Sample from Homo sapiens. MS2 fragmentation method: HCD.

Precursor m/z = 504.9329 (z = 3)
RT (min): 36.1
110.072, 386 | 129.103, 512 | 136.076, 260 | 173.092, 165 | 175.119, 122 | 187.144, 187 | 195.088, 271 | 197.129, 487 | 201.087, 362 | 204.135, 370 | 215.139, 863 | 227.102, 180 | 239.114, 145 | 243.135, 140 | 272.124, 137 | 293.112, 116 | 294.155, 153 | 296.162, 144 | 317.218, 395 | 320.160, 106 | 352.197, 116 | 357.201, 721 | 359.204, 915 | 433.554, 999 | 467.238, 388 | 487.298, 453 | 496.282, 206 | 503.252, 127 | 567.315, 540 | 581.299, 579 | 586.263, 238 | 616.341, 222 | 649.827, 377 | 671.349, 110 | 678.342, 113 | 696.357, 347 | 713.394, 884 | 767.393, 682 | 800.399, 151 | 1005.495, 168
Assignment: ITHGVYEPEKPSR (0.99)
Mods: none | Monoisotopic mass: 1511.7732 Da | Precursor error: +2.4 ppm | Matched intensity: 69% | Cleavages seen: 10 of 12 | Protein's organism: Homo sapiens | Residues whose order the peaks leave open: G4-V5, P11-S12
Ions assigned: 175.119 [y1], 359.204 [y3], 487.298 [y4], 616.341 [y5], 713.394 [y6], 357.201 [y6^2], 1005.495 [y8], 503.252 [y8^2], 581.299 [y10^2], 649.827 [y11^2], 433.554 [y11^3], 467.238 [y12^3], 215.139 [b2], 352.197 [b3], 671.349 [b6], 800.399 [b7], 197.129 [b2-18], 187.144 [a2], 195.088 [int HG], 227.102 [int EP], 239.114 [int TH], 293.112 [int YE], 294.155 [int HGV], 320.160 [int GVY], 110.072 [Imm-H], 136.076 [Imm-Y]